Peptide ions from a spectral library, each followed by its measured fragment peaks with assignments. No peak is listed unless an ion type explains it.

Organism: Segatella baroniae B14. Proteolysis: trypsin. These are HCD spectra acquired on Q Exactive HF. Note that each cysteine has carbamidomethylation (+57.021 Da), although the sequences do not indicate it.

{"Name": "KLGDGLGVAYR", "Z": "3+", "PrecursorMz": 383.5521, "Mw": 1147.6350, "msms": [[84.082, 36, "Imm-K-NH3"], [86.097, 63, "Imm-L/I"], [112.088, 2, "Imm-R-NH3"], [129.103, 45, "GV-CO internal"], [136.076, 10, "Imm-Y"], [141.103, 6, "b3-H2O++"], [143.118, 4, "LG-CO internal"], [157.097, 8, "GV internal"], [158.092, 7, "y1-NH3"], [171.113, 4, "LG internal"], [175.119, 32, "y1"], [205.114, 3, "y3++"], [207.113, 11, "AY-CO internal"], [214.192, 2, "a2"], [228.135, 4, "GLG internal"], [230.078, 2, "GDG internal"], [235.108, 6, "AY internal"], [254.648, 2, "y4++"], [271.213, 4, "a3"], [299.208, 6, "b3"], [321.156, 11, "y2-NH3"], [338.183, 26, "y2"], [343.162, 7, "LGDG internal"], [392.193, 6, "y3-NH3"], [396.224, 5, "b4-H2O"], [409.220, 100, "y3"], [414.235, 4, "b4"], [443.262, 4, "a5"], [453.246, 6, "b5-H2O"], [471.257, 25, "b5"], [508.289, 14, "y4"], [548.284, 2, "y5-NH3"], [556.348, 4, "a6"], [565.311, 49, "y5"], [584.341, 5, "b6"], [613.369, 5, "a7"], [623.353, 5, "b7-H2O"], [641.363, 18, "b7"], [740.431, 2, "b8"]]}
Probability correct: 0.99

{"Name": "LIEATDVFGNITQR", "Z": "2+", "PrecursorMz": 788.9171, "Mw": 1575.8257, "msms": [[120.081, 23, "Imm-F"], [175.119, 19, "y1"], [199.180, 75, "a2"], [200.139, 6, "NI-CO internal"], [215.138, 10, "IT internal"], [217.081, 7, "TD internal"], [227.175, 45, "b2"], [228.134, 15, "NI internal"], [243.133, 9, "IE internal"], [303.176, 7, "y2"], [314.169, 7, "IEA internal"], [356.220, 16, "b3"], [404.225, 18, "y3"], [417.161, 8, "EATD internal"], [427.252, 9, "b4"], [631.349, 7, "y5"], [643.326, 6, "b6"], [688.374, 58, "y6"], [835.436, 100, "y7"], [934.512, 47, "y8"], [1049.534, 49, "y9"], [1150.584, 53, "y10"], [1221.622, 38, "y11"], [1332.650, 12, "y12-H2O"], [1350.665, 50, "y12"]]}
Probability correct: 0.99